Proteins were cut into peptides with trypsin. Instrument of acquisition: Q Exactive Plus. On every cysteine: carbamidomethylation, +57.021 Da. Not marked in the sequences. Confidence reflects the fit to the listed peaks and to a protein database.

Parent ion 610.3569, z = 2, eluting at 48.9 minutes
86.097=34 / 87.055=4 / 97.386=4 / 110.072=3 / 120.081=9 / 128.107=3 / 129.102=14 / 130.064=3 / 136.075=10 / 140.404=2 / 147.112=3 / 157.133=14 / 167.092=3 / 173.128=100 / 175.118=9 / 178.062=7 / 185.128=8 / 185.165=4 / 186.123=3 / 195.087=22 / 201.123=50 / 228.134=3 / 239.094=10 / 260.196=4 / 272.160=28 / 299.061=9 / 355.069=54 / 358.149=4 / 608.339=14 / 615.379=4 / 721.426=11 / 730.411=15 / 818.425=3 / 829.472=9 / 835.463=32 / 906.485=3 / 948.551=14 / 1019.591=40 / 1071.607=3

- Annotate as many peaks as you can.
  [(86.10, "L/I immonium"), (87.06, "N immonium"), (120.08, "F immonium"), (129.10, "y1-H2O"), (147.11, "y1"), (157.13, "int. IA-CO"), (173.13, "a2"), (185.13, "int. IA"), (201.12, "b2"), (228.13, "int. LN"), (260.20, "y2"), (272.16, "b3"), (608.34, "y5"), (721.43, "y6"), (835.46, "y7"), (948.55, "y8"), (1019.59, "y9")]

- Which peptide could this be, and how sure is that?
  1. SIALNINSFLK | 0.99

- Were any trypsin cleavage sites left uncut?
  Missed cleavages: none.

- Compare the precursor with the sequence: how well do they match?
  That is an error of +1.7 ppm, since the calculated m/z is 610.3559.

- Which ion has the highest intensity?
  The peak at m/z 173.128 is assigned to a2, which represents the first 2 residues (SI), charge 1+, minus CO.

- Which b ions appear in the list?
  b2 and b3.